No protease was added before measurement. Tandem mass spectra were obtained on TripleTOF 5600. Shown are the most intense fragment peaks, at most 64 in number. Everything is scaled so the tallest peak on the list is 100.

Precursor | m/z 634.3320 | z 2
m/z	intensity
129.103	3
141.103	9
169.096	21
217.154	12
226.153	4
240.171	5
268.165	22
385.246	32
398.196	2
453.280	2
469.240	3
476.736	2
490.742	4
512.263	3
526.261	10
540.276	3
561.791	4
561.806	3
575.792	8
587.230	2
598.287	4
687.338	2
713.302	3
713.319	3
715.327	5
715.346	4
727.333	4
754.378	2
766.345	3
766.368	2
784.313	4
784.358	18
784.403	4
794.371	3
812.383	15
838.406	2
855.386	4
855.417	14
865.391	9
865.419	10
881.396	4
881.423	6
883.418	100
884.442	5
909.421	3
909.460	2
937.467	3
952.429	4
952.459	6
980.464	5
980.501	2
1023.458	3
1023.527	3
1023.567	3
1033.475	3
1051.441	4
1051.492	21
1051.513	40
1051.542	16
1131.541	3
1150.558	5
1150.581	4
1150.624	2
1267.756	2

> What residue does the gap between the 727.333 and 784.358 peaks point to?
For a gap of 57.025, the match is glycine (G), with residue mass 57.021.

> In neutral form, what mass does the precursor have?
1266.649 Da, obtained as 2 × (m/z − 1.00728).

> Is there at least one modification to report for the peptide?
Nope.

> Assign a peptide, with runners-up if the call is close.
APKGDEEGVPAVV
How sure: almost certain, 99%

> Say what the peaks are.
141.103 [a2], 169.096 [b2], 217.154 [y2], 268.165 [internal VPA], 385.246 [y4], 469.240 [b5], 490.742 [b10^2+], 526.261 [b11^2+], 575.792 [b12^2+], 598.287 [b6], 727.333 [b7], 766.345 [b8-H2O], 784.358 [b8], 865.419 [b9-H2O], 883.418 [b9], 980.464 [b10], 1051.513 [b11], 1150.581 [b12]

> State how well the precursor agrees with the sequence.
The theoretical value, m/z 634.3301, yields a relative error of +3.0 ppm.

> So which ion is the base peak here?
The annotation at m/z 883.418 is b9, which stands for the first 9 residues (APKGDEEGV), charge 1+.

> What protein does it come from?
Plastin-2 (LCP1, P13796), residues 307 to 319.

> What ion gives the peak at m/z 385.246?
The peak at m/z 385.246 is y4: the last 4 residues (PAVV), charge 1+.